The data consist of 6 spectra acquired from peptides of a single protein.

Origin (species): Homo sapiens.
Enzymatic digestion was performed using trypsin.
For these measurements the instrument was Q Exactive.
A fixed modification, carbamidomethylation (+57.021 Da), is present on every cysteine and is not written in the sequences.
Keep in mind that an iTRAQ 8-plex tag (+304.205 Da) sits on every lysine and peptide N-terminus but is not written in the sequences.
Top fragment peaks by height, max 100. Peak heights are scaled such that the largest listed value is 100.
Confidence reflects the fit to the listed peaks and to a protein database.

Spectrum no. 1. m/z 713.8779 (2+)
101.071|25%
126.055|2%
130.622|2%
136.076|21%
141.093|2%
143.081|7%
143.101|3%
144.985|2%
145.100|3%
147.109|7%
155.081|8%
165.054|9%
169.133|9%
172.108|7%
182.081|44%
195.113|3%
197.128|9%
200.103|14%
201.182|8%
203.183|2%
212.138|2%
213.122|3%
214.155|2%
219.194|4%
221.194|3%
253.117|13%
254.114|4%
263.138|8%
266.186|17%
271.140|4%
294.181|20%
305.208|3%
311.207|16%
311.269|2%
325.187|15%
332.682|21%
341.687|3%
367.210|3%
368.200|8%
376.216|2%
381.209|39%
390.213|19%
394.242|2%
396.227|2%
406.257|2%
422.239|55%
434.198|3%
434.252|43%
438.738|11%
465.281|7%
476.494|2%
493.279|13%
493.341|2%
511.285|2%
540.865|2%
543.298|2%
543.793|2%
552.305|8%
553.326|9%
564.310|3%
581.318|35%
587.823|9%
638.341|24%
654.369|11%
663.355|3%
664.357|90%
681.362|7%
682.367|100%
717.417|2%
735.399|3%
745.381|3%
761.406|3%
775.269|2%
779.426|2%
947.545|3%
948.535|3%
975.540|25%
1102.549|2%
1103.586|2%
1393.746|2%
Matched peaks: y1 182.081; y2 253.117; y7 745.381; b1 434.252; b2 581.318; b3 682.367; b4 779.426; b6 975.540; b7 1103.586; y4-H2O 434.198; b3-H2O 664.357; b4-H2O 761.406; a1 406.257; a2 553.326; a3 654.369; a6 947.545; int. AA 143.081; int. PV-CO 169.133; int. QA-CO 172.108; int. PP 195.113; int. PV 197.128; int. QA 200.103; int. QAA 271.140; int. PPV 294.181; int. PVQ 325.187; int. PPVQ 422.239; int. PPVQAA 564.310; imm Q 101.071; imm Y 136.076
Ranked matches:
#1 EFTPPVQAAY (confidence 99%)

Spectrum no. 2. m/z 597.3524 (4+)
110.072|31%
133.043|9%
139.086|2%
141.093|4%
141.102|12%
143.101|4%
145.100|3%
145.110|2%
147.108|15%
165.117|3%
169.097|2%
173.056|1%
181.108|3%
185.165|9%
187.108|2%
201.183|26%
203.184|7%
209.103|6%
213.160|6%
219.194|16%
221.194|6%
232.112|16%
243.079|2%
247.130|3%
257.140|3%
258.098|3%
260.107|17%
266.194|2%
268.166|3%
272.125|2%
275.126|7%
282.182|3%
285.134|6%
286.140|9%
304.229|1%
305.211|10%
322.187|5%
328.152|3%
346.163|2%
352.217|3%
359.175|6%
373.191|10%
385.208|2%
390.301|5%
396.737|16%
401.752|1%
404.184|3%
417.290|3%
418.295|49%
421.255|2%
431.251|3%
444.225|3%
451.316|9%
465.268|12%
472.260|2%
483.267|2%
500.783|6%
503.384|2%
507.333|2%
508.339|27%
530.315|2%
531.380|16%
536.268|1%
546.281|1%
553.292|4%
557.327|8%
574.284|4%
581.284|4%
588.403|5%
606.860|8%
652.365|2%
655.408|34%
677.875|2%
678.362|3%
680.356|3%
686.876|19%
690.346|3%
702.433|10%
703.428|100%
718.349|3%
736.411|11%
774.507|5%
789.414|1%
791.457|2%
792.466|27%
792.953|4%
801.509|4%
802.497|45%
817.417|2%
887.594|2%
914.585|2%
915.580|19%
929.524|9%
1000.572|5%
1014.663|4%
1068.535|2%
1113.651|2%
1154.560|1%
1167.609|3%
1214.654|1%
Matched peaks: y1 451.316; y2 508.339; y3 655.408; y4 792.466; y4++ 396.737; y5 929.524; y5++ 465.268; y6++ 500.783; y7 1113.651; y7++ 557.327; y8++ 606.860; y9++ 686.876; y10++ 736.411; y11++ 792.953; b1 418.295; b2 531.380; b3 588.403; b4 703.428; b5 802.497; b6 915.580; y9-NH3++ 678.362; a1 390.301; a2 503.384; a5 774.507; int. GN[Deamidated] 173.056; int. AH-CO 181.108; int. VL-CO 185.165; int. AH 209.103; int. VL 213.160; int. VC-CO 232.112; int. HH-CO 247.130; int. HF-CO 257.140; int. VC 260.107; int. GN[Deamidated]V 272.125; int. HH 275.126; int. HF 285.134; int. LGN[Deamidated] 286.140; int. LAH 322.187; int. AHH 346.163; int. VCV 359.175; int. LVC 373.191; int. LGN[Deamidated]V 385.208; int. VLAH 421.255; int. CVLA 444.225; int. VLVC 472.260; imm H 110.072; imm C(cam) 133.043; whole tag 305.211
Ranked matches:
#1 LLGN[Deamidated]VLVCVLAHHFGK (confidence 99%)

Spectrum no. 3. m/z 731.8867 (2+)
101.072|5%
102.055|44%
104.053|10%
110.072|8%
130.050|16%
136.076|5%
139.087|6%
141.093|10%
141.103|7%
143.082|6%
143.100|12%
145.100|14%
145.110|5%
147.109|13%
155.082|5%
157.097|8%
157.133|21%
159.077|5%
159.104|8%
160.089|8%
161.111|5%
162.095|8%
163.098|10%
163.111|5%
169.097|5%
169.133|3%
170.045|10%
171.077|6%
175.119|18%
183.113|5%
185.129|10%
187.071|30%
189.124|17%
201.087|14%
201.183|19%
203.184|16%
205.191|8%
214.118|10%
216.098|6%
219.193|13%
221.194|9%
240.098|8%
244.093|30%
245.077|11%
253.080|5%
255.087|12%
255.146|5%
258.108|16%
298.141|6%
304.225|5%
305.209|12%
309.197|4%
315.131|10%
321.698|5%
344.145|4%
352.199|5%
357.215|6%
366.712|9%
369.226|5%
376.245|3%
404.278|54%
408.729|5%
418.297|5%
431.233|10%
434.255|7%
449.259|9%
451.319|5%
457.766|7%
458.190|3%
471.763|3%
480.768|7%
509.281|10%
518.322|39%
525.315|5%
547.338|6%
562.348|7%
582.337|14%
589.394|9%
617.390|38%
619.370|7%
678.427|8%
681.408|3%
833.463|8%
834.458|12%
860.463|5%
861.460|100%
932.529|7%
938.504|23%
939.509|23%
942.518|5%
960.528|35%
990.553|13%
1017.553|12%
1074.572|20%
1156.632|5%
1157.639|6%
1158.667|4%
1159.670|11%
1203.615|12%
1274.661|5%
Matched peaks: y2 189.124; b1 404.278; b2 518.322; b3 617.390; b5 861.460; b6 960.528; b7 1017.553; b8 1074.572; b9 1203.615; b10 1274.661; b6-H2O 942.518; a3 589.394; a5 833.463; a6 932.529; int. VGG 214.118; int. GEA-H2O 240.098; int. GGE 244.093; int. GEA 258.108; int. GGEA 315.131; int. VDE 344.145; int. NVDE 458.190; imm E 102.055
Ranked matches:
#1 VNVDEVGGEALG (confidence 99%)

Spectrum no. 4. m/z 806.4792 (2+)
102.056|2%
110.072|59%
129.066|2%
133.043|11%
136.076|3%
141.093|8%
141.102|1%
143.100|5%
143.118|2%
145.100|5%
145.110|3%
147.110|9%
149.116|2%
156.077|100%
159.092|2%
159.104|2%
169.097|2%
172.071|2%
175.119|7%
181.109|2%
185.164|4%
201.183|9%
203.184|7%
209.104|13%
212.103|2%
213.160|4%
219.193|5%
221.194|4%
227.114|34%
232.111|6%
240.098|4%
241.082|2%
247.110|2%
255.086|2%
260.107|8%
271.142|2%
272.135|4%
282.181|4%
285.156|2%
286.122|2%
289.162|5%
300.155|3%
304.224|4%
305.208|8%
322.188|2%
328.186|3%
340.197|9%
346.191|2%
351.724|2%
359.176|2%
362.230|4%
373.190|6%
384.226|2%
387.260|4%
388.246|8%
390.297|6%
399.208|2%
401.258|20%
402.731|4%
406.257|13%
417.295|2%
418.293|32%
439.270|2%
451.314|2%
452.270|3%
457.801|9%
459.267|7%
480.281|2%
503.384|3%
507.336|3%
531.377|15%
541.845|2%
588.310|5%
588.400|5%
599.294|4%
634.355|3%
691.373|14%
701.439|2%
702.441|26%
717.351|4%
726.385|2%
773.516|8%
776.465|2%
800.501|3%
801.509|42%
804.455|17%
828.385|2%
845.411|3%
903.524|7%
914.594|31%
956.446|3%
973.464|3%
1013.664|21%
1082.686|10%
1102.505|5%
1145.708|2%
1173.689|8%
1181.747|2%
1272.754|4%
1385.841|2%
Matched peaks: y1 156.077; y2 227.114; y3 340.197; y4 439.270; y5 599.294; b1 418.293; b2 531.377; b3 588.400; b4 702.441; b5 801.509; b6 914.594; b7 1013.664; b8 1173.689; b9 1272.754; b10 1385.841; y2-H2O 209.104; y3-H2O 322.188; a1 390.297; a2 503.384; a5 773.516; int. GN 172.071; int. VL-CO 185.164; int. VL 213.160; int. VC-CO 232.111; int. VC 260.107; int. LGN 285.156; int. VCV 359.176; int. LVC 373.190; imm H 110.072; imm C(cam) 133.043
Ranked matches:
#1 LLGNVLVCVLAH (confidence 99%)

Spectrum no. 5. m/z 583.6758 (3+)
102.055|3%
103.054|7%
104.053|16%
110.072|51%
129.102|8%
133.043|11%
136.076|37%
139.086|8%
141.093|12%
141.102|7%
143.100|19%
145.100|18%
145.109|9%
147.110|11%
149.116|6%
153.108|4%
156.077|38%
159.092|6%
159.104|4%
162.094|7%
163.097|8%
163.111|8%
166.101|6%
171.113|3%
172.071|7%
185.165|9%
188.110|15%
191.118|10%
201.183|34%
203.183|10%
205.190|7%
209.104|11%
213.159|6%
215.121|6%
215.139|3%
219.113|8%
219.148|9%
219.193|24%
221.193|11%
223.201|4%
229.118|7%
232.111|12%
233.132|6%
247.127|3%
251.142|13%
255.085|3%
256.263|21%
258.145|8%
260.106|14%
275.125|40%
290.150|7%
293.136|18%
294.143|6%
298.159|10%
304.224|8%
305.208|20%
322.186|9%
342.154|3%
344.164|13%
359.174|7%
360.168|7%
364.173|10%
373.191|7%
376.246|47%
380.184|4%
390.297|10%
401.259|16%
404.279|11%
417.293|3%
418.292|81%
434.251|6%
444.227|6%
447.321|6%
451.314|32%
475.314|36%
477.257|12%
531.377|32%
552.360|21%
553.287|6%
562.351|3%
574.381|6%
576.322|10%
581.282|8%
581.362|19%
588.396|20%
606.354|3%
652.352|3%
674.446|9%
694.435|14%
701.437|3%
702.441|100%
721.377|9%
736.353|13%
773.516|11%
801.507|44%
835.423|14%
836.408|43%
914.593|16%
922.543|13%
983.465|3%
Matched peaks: y1 156.077; y2 293.136; y3 364.173; y4 477.257; y5 576.322; y6 736.353; y7 835.423; b1 418.292; b2 531.377; b3 588.396; b4 702.441; b5 801.507; b6 914.593; y2-H2O 275.125; a1 390.297; a4 674.446; a5 773.516; int. LAH 322.186; int. VCV 359.174; int. LVC 373.191; int. CVLA 444.227; imm H 110.072; imm C(cam) 133.043; whole tag 305.208
Ranked matches:
#1 LLGNVLVCVLAHH (confidence 99%)

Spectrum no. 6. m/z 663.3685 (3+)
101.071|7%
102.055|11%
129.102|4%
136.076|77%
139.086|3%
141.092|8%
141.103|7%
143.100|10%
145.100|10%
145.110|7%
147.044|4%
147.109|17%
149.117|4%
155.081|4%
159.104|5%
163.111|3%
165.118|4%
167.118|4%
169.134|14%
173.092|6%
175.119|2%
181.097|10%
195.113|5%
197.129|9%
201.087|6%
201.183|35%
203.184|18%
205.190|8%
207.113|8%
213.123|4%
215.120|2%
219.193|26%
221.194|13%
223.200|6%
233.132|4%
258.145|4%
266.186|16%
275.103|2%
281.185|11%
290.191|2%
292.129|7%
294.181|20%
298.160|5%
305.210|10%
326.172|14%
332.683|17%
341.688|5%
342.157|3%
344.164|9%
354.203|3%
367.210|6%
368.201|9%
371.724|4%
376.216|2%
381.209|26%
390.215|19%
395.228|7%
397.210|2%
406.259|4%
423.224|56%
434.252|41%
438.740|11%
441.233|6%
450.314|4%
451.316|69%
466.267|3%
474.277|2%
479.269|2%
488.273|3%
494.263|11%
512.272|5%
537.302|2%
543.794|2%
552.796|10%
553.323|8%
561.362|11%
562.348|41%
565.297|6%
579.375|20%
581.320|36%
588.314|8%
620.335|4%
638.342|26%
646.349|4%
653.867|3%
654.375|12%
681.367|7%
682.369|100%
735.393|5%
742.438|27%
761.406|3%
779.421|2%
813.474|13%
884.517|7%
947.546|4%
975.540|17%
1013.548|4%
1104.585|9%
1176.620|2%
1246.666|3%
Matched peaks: y1 451.316; y2 579.375; y2++ 290.191; y3 742.438; y3++ 371.724; y4 813.474; y5 884.517; y6 1013.548; y9++ 653.867; b1 434.252; b2 581.320; b3 682.369; b4 779.421; b6 975.540; b7 1104.585; b9 1246.666; y2-H2O 561.362; y2-NH3 562.348; b4-H2O 761.406; a1 406.259; a2 553.323; a3 654.375; a6 947.546; int. PP-CO 167.118; int. PV-CO 169.134; int. Q[Deamidated]A-CO 173.092; int. PP 195.113; int. PV 197.129; int. Q[Deamidated]A 201.087; int. YQ 292.129; int. PPV 294.181; int. PVQ[Deamidated] 326.172; int. TPPV 395.228; int. PVQ[Deamidated]A 397.210; int. PPVQ[Deamidated] 423.224; int. PPVQ[Deamidated]A 494.263; int. PPVQ[Deamidated]AA 565.297; imm Q 101.071; imm E 102.055; imm Y 136.076; whole tag 305.210
Ranked matches:
#1 EFTPPVQ[Deamidated]AAYQK (confidence 99%)

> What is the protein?
Hemoglobin subunit beta (HBB, P68871).

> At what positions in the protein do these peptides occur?
VNVDEVGGEALG (19-30), LLGNVLVCVLAH (106-117), LLGNVLVCVLAHH (106-118), LLGNVLVCVLAHHFGK (106-121), EFTPPVQAAY (122-131), EFTPPVQAAYQK (122-133).

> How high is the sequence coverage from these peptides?
Covered: 40 of 147 residues = 27%.